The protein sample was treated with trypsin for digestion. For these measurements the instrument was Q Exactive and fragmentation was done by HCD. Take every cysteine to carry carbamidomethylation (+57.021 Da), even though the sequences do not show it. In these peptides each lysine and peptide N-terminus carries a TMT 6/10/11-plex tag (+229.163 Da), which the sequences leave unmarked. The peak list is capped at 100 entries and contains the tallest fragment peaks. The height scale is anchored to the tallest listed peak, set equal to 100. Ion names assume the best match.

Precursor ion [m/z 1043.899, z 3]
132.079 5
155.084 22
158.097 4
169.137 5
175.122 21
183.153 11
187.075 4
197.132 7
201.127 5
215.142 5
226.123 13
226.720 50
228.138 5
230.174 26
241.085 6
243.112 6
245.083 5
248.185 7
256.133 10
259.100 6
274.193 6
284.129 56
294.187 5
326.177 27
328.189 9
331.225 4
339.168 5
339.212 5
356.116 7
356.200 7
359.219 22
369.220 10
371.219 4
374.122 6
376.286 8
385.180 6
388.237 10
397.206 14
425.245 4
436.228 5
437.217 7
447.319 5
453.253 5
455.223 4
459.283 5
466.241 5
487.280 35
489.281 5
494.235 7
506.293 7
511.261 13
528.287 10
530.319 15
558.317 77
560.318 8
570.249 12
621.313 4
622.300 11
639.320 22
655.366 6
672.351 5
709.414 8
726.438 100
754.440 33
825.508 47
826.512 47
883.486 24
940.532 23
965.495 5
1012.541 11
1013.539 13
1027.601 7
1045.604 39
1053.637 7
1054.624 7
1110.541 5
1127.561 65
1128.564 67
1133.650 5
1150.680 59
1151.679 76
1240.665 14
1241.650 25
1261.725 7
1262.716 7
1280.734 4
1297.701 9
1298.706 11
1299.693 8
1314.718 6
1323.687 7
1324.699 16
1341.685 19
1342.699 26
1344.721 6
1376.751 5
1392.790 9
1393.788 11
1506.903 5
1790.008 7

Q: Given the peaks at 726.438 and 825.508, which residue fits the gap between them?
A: Subtraction gives 99.070, which matches the residue mass of valine (V) (99.068).

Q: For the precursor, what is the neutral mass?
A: (m/z − 1.00728) × 3 = 3128.675 Da.

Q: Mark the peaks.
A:
  175.122 y1
  274.193 y2
  388.237 y3
  726.438 y6
  825.508 y7
  940.532 y8
  1053.637 y9
  1150.680 y10
  1392.790 y12
  359.219 b1
  487.280 b2
  558.317 b3
  655.366 b4
  754.440 b5
  883.486 b6
  1012.541 b7
  1127.561 b8
  1341.685 b10
  158.097 y1-NH3
  709.414 y6-NH3
  1133.650 y10-NH3
  1261.725 y11-NH3
  1110.541 b8-NH3
  1323.687 b10-H2O
  331.225 a1
  459.283 a2
  530.319 a3
  155.084 internal PG
  169.137 internal PV-CO
  187.075 internal GE
  197.132 internal PV
  215.142 internal IT
  226.123 internal QP
  228.138 internal LN
  241.085 internal EE-H2O
  243.112 internal NQ
  245.083 internal ED
  256.133 internal TPG
  259.100 internal EE
  284.129 internal PGE
  326.177 internal PVE
  328.189 internal IDV
  339.212 internal QPI
  356.116 internal EED-H2O
  356.200 internal LNQ
  369.220 internal ITPG
  374.122 internal EED
  385.180 internal TPGE
  425.245 internal PIDV
  453.253 internal LNQP
  455.223 internal PVEE
  511.261 internal PGELN
  570.249 internal PVEED
  639.320 internal PGELNQ
  230.174 cleaved tag
  826.512 y7 13C
  1013.539 b7 13C
  1054.624 y9 13C
  1128.564 b8 13C
  1151.679 y10 13C
  1262.716 y11-NH3 13C
  1342.699 b10 13C
  1393.788 y12 13C

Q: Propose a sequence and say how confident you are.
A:
1) EQAPVEEDITPGELNQPIDVPQLNVR 0.99

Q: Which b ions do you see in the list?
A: b1, b2, b3, b4, b5, b6, b7, b8 and b10.

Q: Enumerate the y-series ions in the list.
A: y1, y2, y3, y6, y7, y8, y9, y10 and y12.

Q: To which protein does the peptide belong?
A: (thale cress) hypothetical protein (At2g45010, A0A178VV31), residues 16 to 41.

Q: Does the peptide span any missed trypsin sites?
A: Count: 0.